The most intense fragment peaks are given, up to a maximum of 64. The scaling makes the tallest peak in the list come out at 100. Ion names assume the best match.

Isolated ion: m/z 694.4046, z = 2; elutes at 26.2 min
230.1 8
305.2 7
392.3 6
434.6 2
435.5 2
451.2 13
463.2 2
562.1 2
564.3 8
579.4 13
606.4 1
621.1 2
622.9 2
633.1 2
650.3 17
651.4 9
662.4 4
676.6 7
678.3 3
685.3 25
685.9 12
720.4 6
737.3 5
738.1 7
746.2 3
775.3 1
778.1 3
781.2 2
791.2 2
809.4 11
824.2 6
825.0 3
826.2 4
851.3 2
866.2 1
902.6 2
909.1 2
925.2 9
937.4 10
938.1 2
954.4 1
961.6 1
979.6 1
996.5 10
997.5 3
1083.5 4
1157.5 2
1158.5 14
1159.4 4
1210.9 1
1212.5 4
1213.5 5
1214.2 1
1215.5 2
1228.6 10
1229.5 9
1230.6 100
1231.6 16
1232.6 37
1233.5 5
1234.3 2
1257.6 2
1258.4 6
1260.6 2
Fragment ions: b1 (392.3), y1 (451.2), b2 (463.2), b3 (564.3), y2 (579.4), y3 (650.3), prec-18^2 (685.3), y4 (737.3), b6 (809.4), y5 (824.2), y6 (925.2), b7 (937.4), y7 (996.5), y7 M+1 (997.5)
Candidate: [+304.2071]-SATSSAQK[+304.2071]
Chance of being right: 0.99
Molecular formula: C46[13C]14H104N12[15N]4O20 | Calculated mass: 1386.7964 Da | Intensity explained: 29% | Backbone bonds with an ion: 7 of 7 | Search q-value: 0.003 | Protein match: Titin (TTN, Q8WZ42) | Protein positions: 847-854 | Taxon: Homo sapiens | Order taken from the database: none

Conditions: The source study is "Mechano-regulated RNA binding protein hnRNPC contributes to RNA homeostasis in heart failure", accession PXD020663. The sample was taken from Homo sapiens. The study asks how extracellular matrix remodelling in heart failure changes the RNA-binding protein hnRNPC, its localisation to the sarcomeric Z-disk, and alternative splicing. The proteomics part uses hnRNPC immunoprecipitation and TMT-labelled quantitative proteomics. Digestion protease: trypsin. Fragment spectra were generated by CID and measured on Orbitrap Fusion Lumos. Fragment masses are of low resolution, good to about 0.5 m/z.